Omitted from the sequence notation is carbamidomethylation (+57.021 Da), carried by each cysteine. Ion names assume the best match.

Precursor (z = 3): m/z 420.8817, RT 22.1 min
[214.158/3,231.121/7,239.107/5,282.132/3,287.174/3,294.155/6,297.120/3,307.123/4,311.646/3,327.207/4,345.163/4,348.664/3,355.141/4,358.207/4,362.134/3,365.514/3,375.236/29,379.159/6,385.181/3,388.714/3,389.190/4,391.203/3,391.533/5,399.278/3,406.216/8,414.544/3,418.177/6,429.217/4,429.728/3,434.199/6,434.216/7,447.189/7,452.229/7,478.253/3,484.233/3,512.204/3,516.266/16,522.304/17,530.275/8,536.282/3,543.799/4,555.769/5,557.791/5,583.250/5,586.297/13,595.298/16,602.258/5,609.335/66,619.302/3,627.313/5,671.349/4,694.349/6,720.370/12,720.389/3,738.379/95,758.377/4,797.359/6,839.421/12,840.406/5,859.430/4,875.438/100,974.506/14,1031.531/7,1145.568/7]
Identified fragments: 375.236 -> y3, 522.304 -> y4, 609.335 -> y5, 738.379 -> y6, 875.438 -> y7, 974.506 -> y8, 1031.531 -> y9, 516.266 -> y9++, 595.298 -> y11++, 358.207 -> y3-NH3, 720.370 -> y6-H2O, 429.217 -> y7-H2O++, 557.791 -> y10-H2O++, 586.297 -> y11-H2O++, 294.155 -> internal GVH
Top candidate: AGTGVHESFTVR (near certain, 99%)
Chemical formula: C54H85N17O18; Matched intensity: 64%; Protein: Large ribosomal subunit protein bL19 (rplS, P58167); Position in protein: 57-68; Order not fixed by the main ion series: G2-T3, T10-R12

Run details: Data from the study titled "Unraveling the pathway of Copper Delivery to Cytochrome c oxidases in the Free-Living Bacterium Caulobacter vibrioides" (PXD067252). Material from Caulobacter vibrioides NA1000 was analysed. Recorded for this sample: strain: NA1000; material: whole cells. The protease here was trypsin. MS/MS acquired on timsTOF Pro.